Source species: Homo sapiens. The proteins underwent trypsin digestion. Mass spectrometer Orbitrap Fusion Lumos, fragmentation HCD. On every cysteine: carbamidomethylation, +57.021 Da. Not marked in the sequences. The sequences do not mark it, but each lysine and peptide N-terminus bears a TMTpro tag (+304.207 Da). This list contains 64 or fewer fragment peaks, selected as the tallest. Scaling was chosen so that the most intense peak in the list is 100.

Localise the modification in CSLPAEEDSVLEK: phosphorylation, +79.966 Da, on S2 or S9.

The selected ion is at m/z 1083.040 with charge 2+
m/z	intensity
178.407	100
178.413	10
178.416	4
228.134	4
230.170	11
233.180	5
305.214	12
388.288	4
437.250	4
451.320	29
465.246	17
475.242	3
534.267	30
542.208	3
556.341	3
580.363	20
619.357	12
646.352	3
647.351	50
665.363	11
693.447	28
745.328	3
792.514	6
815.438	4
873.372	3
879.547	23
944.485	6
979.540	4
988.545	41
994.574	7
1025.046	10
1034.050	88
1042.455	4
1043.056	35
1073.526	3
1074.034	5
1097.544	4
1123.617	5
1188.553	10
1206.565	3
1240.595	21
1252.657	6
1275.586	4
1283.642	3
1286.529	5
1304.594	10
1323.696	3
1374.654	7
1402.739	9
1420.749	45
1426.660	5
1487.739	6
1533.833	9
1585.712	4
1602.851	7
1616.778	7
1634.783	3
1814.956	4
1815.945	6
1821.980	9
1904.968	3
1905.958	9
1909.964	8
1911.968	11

Fits S2, not S9: y5 at 879.547, y10 at 1420.749 and y11 at 1533.833. S2 carries the modification: CS[Phospho]LPAEEDSVLEK.

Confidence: 99%
Annotation:
m/z 1034.05: precursor-H3PO4 2+
m/z 647.35: b3-H3PO4
m/z 1420.75: y10
m/z 534.27: b2-H3PO4
m/z 451.32: y1
m/z 693.45: y3
m/z 879.55: y5
m/z 580.36: y2
m/z 465.25: b1
m/z 305.21: intact tag
m/z 1188.55: b8-H3PO4
m/z 1533.83: y11
m/z 1402.74: y10-H2O
m/z 994.57: y6
m/z 1616.78: b12-H3PO4
m/z 1374.65: b10-H3PO4
m/z 1602.85: y12-H3PO4
m/z 792.51: y4
m/z 1487.74: b11-H3PO4
m/z 944.49: b6-H3PO4
m/z 1252.66: y8
m/z 1123.62: y7
m/z 1074.03: precursor-H2O 2+
m/z 1286.53: b8
m/z 1275.59: b9-H3PO4
m/z 437.25: a1
m/z 815.44: b5-H3PO4
m/z 1042.46: b6
m/z 1585.71: b11
m/z 1323.70: y9
m/z 542.21: int. PAEED
m/z 745.33: b3
m/z 1073.53: b7-H3PO4